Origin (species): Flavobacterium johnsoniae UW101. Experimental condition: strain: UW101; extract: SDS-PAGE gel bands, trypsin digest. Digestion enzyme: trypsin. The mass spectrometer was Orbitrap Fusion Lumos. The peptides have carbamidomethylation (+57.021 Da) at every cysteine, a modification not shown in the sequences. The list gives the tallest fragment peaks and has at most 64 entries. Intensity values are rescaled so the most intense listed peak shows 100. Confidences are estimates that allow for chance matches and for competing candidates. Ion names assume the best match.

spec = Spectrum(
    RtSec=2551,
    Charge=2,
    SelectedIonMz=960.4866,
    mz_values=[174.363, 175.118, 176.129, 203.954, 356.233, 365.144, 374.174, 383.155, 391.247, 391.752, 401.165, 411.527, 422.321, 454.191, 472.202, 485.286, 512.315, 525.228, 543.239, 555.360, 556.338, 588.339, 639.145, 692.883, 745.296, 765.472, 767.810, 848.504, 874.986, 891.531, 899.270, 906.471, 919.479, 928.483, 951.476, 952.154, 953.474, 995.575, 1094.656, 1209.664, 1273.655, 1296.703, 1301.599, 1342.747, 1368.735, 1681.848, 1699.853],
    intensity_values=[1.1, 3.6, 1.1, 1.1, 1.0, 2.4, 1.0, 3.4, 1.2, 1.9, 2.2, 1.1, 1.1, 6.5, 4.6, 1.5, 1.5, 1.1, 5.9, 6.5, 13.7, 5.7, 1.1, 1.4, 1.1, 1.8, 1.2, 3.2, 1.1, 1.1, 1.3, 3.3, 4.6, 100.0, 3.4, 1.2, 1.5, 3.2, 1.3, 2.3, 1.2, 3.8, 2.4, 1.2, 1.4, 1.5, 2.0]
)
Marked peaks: 175.12 y1, 555.36 y5, 588.34 y10 2+, 401.17 b4, 472.20 b5, 543.24 b6, 745.30 b8, 765.47 y7-NH3, 556.34 y10-CH4SO 2+, 383.16 b4-H2O, 454.19 b5-H2O, 525.23 b6-H2O, 1301.60 b13-CH4SO, 1681.85 b17-CH4SO, 928.48 prec-CH4SO 2+, 951.48 prec-H2O 2+
Ranked matches:
* [-17.0265]-QTTSAASDVFM[+15.9949]ARPILGR: highly likely, 90%
Formula: C82H134N24O27S | Calculated mass: 1918.9571 Da | Mass error: +0.8 ppm | Bond coverage: 6 of 17 | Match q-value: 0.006 | From protein: TonB-dependent receptor (Fjoh_1260, A5FKG9) | Protein positions: 839-856 | Taxon: Flavobacterium johnsoniae | Observed mass: 1918.959 Da | Residues the ladder does not order: Q1-S4, S7-D8, V9-R13, P14-G17